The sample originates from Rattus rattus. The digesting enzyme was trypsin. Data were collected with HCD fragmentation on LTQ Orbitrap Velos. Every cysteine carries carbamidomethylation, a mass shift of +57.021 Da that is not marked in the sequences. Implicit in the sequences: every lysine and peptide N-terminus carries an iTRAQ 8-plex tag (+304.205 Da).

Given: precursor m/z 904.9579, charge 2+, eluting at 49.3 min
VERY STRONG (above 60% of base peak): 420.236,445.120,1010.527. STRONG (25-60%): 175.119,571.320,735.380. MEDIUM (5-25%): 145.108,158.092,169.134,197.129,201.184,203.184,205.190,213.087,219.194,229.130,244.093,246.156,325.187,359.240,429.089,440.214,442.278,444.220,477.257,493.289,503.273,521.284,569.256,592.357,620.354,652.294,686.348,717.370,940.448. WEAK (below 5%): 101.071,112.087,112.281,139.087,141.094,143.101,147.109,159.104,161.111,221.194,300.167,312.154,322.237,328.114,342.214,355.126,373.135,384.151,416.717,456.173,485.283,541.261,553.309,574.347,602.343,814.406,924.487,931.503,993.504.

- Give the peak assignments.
  immonium Q at 101.071, immonium R-NH3 at 112.087, y1-NH3 at 158.092, y1 at 175.119, y2-NH3 at 229.130, y2 at 246.156, internal VDP at 312.154, internal PVQ at 325.187, y3-NH3 at 342.214, internal QDE-H2O at 355.126, y3 at 359.240, internal QDE at 373.135, b1 at 420.236, internal DPVQ at 440.214, y4-CH4SO at 442.278, a2 at 493.289, b2-H2O at 503.273, b2 at 521.284, internal PVQDE at 569.256, y5-CH4SO at 571.320, a3 at 592.357, b3-H2O at 602.343, b3 at 620.354, y6-CH4SO at 686.348, b4-H2O at 717.370, b4 at 735.380, y7-CH4SO at 814.406, b6 at 931.503, y9-CH4SO at 1010.527

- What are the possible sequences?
  DTVDPVQDEM[+15.9949]LAR (confidence 90%)

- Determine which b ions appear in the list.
  b1, b2, b3, b4 and b6.

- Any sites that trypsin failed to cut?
  None.